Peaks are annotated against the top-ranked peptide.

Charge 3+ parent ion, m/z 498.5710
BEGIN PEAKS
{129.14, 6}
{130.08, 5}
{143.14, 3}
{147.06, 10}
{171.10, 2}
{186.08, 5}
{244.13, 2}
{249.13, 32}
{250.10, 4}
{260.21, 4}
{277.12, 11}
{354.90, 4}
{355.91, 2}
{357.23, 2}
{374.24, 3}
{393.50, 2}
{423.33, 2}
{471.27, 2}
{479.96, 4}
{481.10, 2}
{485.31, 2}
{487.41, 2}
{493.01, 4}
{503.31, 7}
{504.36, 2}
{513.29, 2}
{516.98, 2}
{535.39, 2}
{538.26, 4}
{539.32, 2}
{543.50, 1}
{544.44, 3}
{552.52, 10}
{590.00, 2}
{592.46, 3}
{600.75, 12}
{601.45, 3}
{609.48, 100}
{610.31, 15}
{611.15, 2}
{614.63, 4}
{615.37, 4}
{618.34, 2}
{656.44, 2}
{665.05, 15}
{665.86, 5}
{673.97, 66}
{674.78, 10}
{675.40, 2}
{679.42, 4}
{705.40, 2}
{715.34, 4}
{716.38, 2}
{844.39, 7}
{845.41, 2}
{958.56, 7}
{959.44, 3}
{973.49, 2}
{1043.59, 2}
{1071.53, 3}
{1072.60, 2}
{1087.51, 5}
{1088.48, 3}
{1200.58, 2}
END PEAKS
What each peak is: 147.06 (y1) | 260.21 (y2) | 503.31 (y4) | 705.40 (y6) | 516.98 (y9²⁺) | 552.52 (y10²⁺) | 609.48 (y11²⁺) | 673.97 (y12²⁺) | 277.12 (b2) | 675.40 (b6) | 129.14 (y1-H2O) | 485.31 (y4-H2O) | 665.05 (y12-H2O²⁺) | 249.13 (a2) | 600.75 (y11-NH3²⁺ or y11-H2O²⁺) | 504.36 (y4 isotope)
Top hit: FENARGNSDENIK
Match confidence: high
Precursor error: +0.4 ppm | Bond coverage: 9 of 12 | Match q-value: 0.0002 | Organism: Ruminiclostridium cellulolyticum | Order not fixed by the main ion series: R5-G6, S8-D9, E10-N11

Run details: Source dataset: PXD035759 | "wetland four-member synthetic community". Recorded for this sample: organism: Ruminiclostridium cellulolyticum + Desulfovibrio vulgaris + Methanospirillum hungatei + Methanosaeta concilii; strain: H10 + Hildenborough + JF-1 + GP6; material: cells (quad-culture cell pellet); medium: modified VM medium with 10 g/L cellulose. Proteins were digested with trypsin. Acquisition: HCD on LTQ Orbitrap Elite. Low-resolution MS/MS; allow 0.5 m/z on fragment masses.